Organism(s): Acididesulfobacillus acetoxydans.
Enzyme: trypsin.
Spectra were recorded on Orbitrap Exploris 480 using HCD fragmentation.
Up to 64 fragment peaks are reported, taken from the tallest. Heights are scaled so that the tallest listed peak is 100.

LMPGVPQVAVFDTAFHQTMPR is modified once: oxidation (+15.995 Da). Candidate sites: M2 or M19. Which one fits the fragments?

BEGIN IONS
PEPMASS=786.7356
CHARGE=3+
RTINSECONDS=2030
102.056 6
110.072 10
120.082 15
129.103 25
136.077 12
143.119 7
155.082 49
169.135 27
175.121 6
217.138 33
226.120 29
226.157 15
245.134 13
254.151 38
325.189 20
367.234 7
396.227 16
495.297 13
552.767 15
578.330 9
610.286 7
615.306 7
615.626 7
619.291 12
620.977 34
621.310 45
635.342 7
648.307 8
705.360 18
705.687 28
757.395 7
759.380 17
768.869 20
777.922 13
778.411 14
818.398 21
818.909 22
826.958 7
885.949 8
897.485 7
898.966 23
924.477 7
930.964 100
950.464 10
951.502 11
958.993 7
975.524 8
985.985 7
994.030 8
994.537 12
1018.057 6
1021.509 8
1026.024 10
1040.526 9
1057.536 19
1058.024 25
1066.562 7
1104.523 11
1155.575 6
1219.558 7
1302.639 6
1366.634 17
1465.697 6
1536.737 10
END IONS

It sits on M19: LMPGVPQVAVFDTAFHQTM(ox)PR. The fragment evidence, y_13 2+ at 768.869, y_14 2+ at 818.398 and y_16 2+ at 930.964, agrees with M19 but not with M2.

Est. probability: 99%
Annotated peaks:
mz,ion
110.072,Imm-H
120.082,Imm-F
175.121,y_1
217.138,a_2
245.134,b_2
254.151,PGV internal
325.189,VPQ internal
396.227,PQVA internal
495.297,PQVAV internal
552.767,y_9 2+
578.330,PGVPQV internal
610.286,y_10 2+
648.307,y_5
705.360,y_19 3+
768.869,y_13 2+
818.398,y_14 2+
898.966,y_16-CH4SO 2+
930.964,y_16 2+
975.524,b_10-NH3
1040.526,y_9-CH4SO
1057.536,y_19 2+
1104.523,y_9
1219.558,y_10
1302.639,y_11-CH4SO
1366.634,y_11
1465.697,y_12
1536.737,y_13